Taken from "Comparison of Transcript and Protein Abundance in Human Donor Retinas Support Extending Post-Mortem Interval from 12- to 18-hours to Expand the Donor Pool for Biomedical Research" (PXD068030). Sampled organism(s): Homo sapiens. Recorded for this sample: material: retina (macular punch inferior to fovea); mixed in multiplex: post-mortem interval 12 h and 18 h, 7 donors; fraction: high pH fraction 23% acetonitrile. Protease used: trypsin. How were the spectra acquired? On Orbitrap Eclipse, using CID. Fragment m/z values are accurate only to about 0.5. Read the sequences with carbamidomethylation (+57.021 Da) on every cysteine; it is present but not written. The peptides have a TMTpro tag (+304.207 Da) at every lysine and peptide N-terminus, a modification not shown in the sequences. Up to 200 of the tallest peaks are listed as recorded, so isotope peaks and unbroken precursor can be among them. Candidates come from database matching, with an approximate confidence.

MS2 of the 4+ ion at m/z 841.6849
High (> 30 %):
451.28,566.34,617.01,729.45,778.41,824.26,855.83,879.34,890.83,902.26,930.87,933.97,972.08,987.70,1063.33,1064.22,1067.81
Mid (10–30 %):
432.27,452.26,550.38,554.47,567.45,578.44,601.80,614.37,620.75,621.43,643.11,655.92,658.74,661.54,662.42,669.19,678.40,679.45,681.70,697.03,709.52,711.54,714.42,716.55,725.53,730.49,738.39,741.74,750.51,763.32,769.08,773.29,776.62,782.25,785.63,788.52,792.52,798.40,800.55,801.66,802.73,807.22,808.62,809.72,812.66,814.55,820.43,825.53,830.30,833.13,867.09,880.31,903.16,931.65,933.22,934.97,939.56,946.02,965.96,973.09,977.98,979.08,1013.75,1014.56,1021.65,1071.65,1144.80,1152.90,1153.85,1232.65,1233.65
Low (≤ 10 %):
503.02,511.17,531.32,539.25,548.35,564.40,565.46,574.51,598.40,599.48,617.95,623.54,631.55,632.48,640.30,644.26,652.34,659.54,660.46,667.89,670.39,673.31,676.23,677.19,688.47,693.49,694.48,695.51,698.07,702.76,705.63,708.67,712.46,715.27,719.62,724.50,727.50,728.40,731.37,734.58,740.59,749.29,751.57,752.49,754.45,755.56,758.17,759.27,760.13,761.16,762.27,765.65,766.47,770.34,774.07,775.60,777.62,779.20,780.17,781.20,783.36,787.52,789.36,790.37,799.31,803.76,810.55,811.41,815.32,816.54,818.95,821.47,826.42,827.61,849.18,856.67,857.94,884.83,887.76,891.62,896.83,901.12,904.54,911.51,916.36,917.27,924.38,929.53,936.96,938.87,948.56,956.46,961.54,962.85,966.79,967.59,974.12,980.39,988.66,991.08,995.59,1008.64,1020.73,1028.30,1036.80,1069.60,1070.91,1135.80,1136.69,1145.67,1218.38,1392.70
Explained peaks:
  451.28 y_1 +K
  566.34 y_2 +D
  729.45 y_3 +Y
  800.55 y_4 +A
  929.53 y_5 +E
  1232.65 b_9
  617.01 b_9 2+
  833.13 b_10 2+ +K
  890.83 b_11 2+ +D
  1013.75 b_13 2+ +DM
  1063.33 b_14 2+ +V
  1144.80 b_15 2+ +Y
  1218.38 b_16 2+ +M(+15.99)
  452.26 y_1 isotope
  567.45 y_2 isotope
  730.49 y_3 isotope
  1233.65 b_9 isotope
Putative IDs:
- SAALEEVLDKDDMVYM(+15.99)EAYDK (prob. 75%)
- SAALEEVLDKDDM(+15.99)VYMEAYDK (prob. 25%)
From protein: Exportin-4 (XPO4, Q9C0E2) | Location: 385-405 | Neutral mass: 3362.710 Da